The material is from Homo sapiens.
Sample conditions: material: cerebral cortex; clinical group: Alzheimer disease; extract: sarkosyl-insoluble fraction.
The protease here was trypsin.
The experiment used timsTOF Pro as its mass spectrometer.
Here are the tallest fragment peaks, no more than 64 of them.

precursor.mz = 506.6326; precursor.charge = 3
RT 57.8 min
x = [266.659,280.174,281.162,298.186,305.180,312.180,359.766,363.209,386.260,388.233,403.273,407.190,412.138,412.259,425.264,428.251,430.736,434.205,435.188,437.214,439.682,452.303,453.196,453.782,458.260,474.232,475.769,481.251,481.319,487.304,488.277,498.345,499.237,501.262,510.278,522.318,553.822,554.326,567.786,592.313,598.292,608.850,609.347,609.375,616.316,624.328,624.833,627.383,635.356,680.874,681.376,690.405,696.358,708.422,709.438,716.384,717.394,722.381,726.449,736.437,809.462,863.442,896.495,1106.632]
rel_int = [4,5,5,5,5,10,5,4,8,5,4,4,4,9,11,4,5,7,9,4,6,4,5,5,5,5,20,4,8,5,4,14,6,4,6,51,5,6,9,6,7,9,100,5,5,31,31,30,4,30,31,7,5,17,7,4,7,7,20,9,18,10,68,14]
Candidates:
* LGLQPISTVSPLHR (near certain, 99%)
Formula: C68H116N20O19
Calculated mass: 1516.8726 Da
Intensity explained: 44%
Bonds covered: 8 of 13
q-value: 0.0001
Observed mass: 1516.876 Da
Residues whose order the peaks leave open: L1-Q4, P5-I6, H13-R14
Peak annotations:
- y5 2+, 305.18
- y2, 312.18
- b4, 412.26
- y3, 425.26
- y4, 522.32
- y10 2+, 553.82
- y10 2+ M+1, 554.33
- y5-NH3, 592.31
- y11-H2O 2+, 608.85
- y5, 609.35
- y6-H2O, 690.41
- y6, 708.42
- b7, 709.44
- y7, 809.46
- y8, 896.50
- y10, 1106.63